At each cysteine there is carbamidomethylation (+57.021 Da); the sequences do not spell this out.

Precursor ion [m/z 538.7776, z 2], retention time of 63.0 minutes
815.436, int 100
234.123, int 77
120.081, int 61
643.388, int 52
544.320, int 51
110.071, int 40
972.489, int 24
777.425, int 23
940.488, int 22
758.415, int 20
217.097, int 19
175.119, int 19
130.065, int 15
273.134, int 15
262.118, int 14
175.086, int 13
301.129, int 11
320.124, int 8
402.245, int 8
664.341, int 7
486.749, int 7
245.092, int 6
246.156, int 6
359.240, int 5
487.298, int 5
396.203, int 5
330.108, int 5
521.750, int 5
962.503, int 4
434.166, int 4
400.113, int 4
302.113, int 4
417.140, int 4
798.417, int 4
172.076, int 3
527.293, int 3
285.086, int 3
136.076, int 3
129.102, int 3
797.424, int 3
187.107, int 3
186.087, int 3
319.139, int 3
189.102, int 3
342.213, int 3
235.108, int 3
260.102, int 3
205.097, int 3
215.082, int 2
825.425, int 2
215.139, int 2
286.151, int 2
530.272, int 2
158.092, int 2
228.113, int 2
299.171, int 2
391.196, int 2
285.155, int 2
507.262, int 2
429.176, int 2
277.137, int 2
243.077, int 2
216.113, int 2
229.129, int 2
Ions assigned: {"y1": 175.119, "y2": 246.156, "y3": 359.240, "y4": 487.298, "y5": 544.320, "y6": 643.388, "y7": 758.415, "y8": 815.436, "y9": 962.503, "b2": 262.118, "b3": 319.139, "b4": 434.166, "y1-NH3": 158.092, "y2-NH3": 229.129, "y3-NH3": 342.213, "y5-NH3": 527.293, "y8-H2O": 797.424, "y8-NH3": 798.417, "b2-NH3": 245.092, "b3-H2O": 301.129, "b3-NH3": 302.113, "b4-NH3": 417.140, "a2": 234.123, "int. GQ": 186.087, "int. FG": 205.097, "int. VGQ": 285.155, "int. GQL": 299.171, "int. FGD": 320.124, "imm(F)": 120.081}
Likeliest peptide: NFGDVGQLAR, probability 99%
Mods: none; Calculated monoisotopic mass: 1075.5411 Da; Precursor mass error: -0.4 ppm; Backbone bonds with an ion: 9 of 9; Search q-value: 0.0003; Source protein: SLC3A2 protein (SLC3A2, Q08DL0); Location: 510-519; Organism: Bos taurus

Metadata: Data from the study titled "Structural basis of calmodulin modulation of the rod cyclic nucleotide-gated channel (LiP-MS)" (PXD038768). Organism(s): Bos taurus. Limited proteolysis coupled to mass spectrometry (LiP-MS) was used to map structural changes in the rod cyclic nucleotide-gated channel when it binds calmodulin, directly in native bovine rod outer segment membranes. Membrane suspensions were incubated with increasing amounts of calmodulin (0-3 ug) and briefly digested with proteinase K (LiP), or mock-treated with water as trypsin-only controls, in quadruplicates. Sample details: material: rod outer segment membranes. Digest: trypsin. The measurements used Orbitrap Exploris 480 as the mass spectrometer and HCD for fragmentation.